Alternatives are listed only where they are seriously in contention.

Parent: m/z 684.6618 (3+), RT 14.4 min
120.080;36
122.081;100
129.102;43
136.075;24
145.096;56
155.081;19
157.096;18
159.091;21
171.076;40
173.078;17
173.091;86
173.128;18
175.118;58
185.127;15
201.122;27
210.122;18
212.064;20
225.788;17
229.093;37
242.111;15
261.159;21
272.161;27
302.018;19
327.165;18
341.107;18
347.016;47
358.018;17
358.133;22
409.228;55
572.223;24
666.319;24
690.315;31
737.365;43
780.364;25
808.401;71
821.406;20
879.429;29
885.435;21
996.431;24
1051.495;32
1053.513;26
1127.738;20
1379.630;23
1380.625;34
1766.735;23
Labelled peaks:
175.118 y1 +R
409.228 y3 +PH
666.319 y5 +QE
737.365 y6 +A
808.401 y7 +A
1051.495 y9 +GW
1379.630 y12 +PCQ
690.315 y12(2+)
173.091 b2 +TA
272.161 b3 +V
155.081 b2-H2O
145.096 a2
327.165 int(AGTP)
572.223 int(PCQGW)
159.091 imm(W)
1380.625 y12+i
Match: TAVTAAGTPCQGWAAQEPHR
Confidence: fairly confident
Intensity explained: 44%; Backbone bonds with an ion: 9 of 19; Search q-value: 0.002; From protein: Plasminogen (Plg, P20918); Protein positions: 493-512; Organism: Mus musculus

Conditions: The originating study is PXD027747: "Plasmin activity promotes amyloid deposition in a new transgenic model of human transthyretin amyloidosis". Organism(s): Mus musculus. Proteolytic enzyme: trypsin. Instrument used: Q Exactive. Fragmentation used: HCD.